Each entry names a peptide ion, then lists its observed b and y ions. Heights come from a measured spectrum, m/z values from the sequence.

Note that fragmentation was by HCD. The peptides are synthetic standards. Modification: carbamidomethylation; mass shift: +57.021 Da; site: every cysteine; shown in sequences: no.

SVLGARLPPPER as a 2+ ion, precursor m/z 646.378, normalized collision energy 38
175.119 [999] = y1
187.108 [310] = b2
300.192 [38] = b3
349.221 [37] = b7^2
357.213 [47] = b4
397.748 [53] = b8^2
401.214 [33] = y3
428.250 [54] = b5
498.267 [157] = y4
553.327 [40] = y10^2
584.352 [314] = b6
595.320 [746] = y5
602.862 [29] = y11^2
697.436 [329] = b7
708.404 [225] = y6
794.488 [36] = b8
1117.636 [247] = b11

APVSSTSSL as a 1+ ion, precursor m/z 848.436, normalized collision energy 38
132.102 [37] = y1
169.097 [999] = b2
219.134 [148] = y2
268.166 [365] = b3
306.166 [58] = y3
355.198 [318] = b4
407.214 [26] = y4
442.230 [46] = b5
543.277 [11] = b6
630.309 [9] = b7
777.399 [15] = y8

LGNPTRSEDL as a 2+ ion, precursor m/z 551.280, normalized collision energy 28
132.102 [81] = y1
171.113 [196] = b2
247.129 [147] = y2
285.156 [365] = b3
376.171 [6] = y3
382.208 [9] = b4
409.206 [319] = y7^2
428.220 [19] = b8^2
463.203 [16] = y4
466.228 [191] = y8^2
485.733 [92] = b9^2
494.738 [20] = y9^2
619.305 [43] = y5
639.357 [53] = b6
720.352 [82] = y6
726.389 [16] = b7
817.405 [999] = y7
855.432 [108] = b8
931.448 [125] = y8
970.459 [99] = b9
988.469 [309] = y9

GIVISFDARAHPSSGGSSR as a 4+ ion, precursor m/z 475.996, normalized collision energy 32
171.113 [173] = b2
175.119 [73] = y1
262.151 [7] = y2
270.181 [72] = b3
349.183 [9] = y3
367.675 [311] = y8^2
390.531 [39] = y12^3
406.204 [13] = y4
463.226 [72] = y5
499.260 [11] = b15^3
506.906 [156] = y15^3
544.601 [147] = y16^3
549.774 [11] = y11^2
550.258 [202] = y6
576.288 [29] = b18^3
577.624 [67] = y17^3
585.292 [335] = y12^2
637.290 [177] = y7
642.806 [105] = y13^2
716.340 [177] = y14^2
734.343 [168] = y8
759.856 [999] = y15^2
816.398 [118] = y16^2
871.402 [10] = y9
942.439 [10] = y10

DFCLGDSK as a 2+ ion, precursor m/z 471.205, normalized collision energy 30
147.113 [196] = y1
234.145 [469] = y2
263.103 [195] = b2
340.158 [118] = y6^2
349.172 [77] = y3
406.193 [459] = y4
413.692 [78] = y7^2
423.133 [177] = b3
519.277 [507] = y5
679.308 [999] = y6